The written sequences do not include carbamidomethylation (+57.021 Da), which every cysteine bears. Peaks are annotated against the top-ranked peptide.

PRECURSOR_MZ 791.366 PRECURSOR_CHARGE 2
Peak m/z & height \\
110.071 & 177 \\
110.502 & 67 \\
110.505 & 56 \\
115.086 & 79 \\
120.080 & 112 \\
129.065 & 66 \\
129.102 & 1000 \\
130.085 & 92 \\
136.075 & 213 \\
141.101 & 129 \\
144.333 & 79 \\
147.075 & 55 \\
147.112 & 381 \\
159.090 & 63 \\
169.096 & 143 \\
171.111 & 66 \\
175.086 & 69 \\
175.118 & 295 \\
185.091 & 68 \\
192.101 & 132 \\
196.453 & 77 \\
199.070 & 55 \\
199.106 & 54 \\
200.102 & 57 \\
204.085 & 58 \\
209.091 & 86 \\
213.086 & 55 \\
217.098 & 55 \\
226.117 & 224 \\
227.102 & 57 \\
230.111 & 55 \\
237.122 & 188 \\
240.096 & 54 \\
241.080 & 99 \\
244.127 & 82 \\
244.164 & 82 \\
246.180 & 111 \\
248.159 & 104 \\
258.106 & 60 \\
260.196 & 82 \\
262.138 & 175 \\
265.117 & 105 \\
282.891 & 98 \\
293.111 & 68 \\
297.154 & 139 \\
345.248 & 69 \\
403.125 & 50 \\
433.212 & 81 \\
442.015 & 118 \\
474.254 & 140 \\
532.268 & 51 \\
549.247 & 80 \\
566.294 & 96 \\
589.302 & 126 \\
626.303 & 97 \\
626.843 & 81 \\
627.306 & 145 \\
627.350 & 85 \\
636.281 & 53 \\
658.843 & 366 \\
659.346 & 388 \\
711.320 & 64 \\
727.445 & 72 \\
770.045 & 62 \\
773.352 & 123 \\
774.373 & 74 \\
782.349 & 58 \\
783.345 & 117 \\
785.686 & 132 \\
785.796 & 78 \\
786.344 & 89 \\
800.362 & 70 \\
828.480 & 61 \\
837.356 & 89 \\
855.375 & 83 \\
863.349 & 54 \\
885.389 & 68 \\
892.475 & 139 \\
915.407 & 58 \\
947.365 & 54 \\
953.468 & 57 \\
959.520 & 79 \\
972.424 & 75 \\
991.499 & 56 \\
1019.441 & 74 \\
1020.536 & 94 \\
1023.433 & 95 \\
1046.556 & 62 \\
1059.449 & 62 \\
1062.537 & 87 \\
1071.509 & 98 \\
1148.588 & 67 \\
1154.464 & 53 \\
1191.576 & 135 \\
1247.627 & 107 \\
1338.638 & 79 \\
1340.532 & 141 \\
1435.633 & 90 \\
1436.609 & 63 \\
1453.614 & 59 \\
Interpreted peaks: y1+ at 147.11 | y2+ at 262.14 | y5+ at 549.25 | y6+ at 636.28 | y8+ at 837.36 | y9+ at 1023.43 | y10+ at 1154.46 | y12+ at 1340.53 | y13+ at 1453.61 | y1-H2O+ at 129.10 | y1-NH3+ at 130.09 | y2-H2O+ at 244.13 | parent-H2O++ at 782.35 | imm W at 159.09
Match: KLGEMWNSSSAEDK (prob. 0.90)
Elemental formula: C66H104N18O25S
Calculated monoisotopic mass: 1580.7141 Da
Bond coverage: 9 of 13
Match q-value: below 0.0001
Organism: Sparus aurata
Measured neutral mass: 1580.717 Da
Order not fixed by the main ion series: G3-E4, N7-S8, S10-E12

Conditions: Source organism: Sparus aurata. Sample details: material: skin mucus; treatment: hypoxia. The protease used was trypsin. Analysis was carried out on Q Exactive.